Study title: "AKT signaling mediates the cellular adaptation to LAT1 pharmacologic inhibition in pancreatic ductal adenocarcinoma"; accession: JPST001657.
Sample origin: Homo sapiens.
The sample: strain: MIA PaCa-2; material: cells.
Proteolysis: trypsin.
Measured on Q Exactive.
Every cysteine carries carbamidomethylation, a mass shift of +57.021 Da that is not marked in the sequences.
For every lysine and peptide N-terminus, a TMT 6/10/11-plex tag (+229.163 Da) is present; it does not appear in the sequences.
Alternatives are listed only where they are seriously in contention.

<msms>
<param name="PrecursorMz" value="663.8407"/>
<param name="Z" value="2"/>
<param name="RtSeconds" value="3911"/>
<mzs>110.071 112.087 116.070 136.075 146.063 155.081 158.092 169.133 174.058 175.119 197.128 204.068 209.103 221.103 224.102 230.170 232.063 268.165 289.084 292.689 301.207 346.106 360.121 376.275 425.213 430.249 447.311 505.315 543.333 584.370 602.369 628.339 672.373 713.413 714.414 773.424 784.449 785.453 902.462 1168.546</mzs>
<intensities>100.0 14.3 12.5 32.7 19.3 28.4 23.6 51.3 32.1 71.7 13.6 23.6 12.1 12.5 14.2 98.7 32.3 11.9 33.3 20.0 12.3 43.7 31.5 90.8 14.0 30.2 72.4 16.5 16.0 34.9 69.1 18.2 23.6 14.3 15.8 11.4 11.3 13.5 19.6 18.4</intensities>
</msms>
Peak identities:
y1 175.119
y3 425.213
b1 301.207
b2 430.249
b3 543.333
b4 672.373
b5 773.424
b6 902.462
y1-NH3 158.092
immonium R-NH3 112.087
immonium Y 136.075
intact tag 230.170
Assignment: AEIETEYSR
Confidence: near certain, 99%
Modified residues: only the fixed ones
Precursor error: +0.2 ppm
Cleavages seen: 7 of 8
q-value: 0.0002
Observed mass: 1325.667 Da
Residues whose order the peaks leave open: Y7-S8